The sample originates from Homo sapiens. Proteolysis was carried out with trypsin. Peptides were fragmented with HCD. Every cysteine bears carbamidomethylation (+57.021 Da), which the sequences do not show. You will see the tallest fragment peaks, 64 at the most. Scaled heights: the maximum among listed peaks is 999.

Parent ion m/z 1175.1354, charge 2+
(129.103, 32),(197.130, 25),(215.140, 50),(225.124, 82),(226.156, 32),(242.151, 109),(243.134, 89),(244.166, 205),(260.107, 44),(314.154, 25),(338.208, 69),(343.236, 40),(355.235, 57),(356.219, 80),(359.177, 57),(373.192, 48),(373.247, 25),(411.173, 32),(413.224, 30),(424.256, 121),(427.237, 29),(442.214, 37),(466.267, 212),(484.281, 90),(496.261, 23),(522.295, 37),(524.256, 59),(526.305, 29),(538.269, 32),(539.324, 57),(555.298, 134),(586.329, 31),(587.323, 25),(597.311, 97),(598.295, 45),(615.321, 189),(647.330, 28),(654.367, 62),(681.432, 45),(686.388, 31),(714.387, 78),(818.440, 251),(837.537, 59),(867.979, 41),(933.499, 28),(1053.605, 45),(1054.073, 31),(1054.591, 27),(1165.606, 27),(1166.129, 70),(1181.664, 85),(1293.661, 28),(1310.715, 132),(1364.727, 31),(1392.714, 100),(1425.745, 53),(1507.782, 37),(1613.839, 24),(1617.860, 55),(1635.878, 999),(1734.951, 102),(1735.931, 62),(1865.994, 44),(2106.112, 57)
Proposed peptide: (ac)-SLLQMVPLDEGASERPLQVPK
Confidence: 99%
Monoisotopic mass: 2348.2410 Da | Precursor error: +6.5 ppm | Intensity explained: 77% | Bonds covered: 13 of 20 | Taxon: Homo sapiens | Order not shown by the fragments: S1-L2, P7-L8, G11-A12, S13-E14, P16-Q18, P20-K21
Ion assignments:
y2: 244.166
y3: 343.236
y6: 681.432
y7: 837.537
y9: 1053.605
y11: 1181.664
y12: 1310.715
y13: 1425.745
y15: 1635.878
y15++: 818.440
y16: 1734.951
y16++: 867.979
y17: 1865.994
y17++: 933.499
y19++: 1054.073
b2: 243.134
b3: 356.219
b4: 484.281
b5: 615.321
b6: 714.387
b19: 2106.112
y1-H2O: 129.103
y2-H2O: 226.156
y15-H2O: 1617.860
b2-H2O: 225.124
b3-H2O: 338.208
b4-H2O: 466.267
b5-H2O: 597.311
b5-NH3: 598.295
a2: 215.140
a5: 587.323
precursor-H2O++: 1166.129
internal VP: 197.130
internal LQ: 242.151
internal QM: 260.107
internal LLQ: 355.235
internal QMV: 359.177
internal LQM: 373.192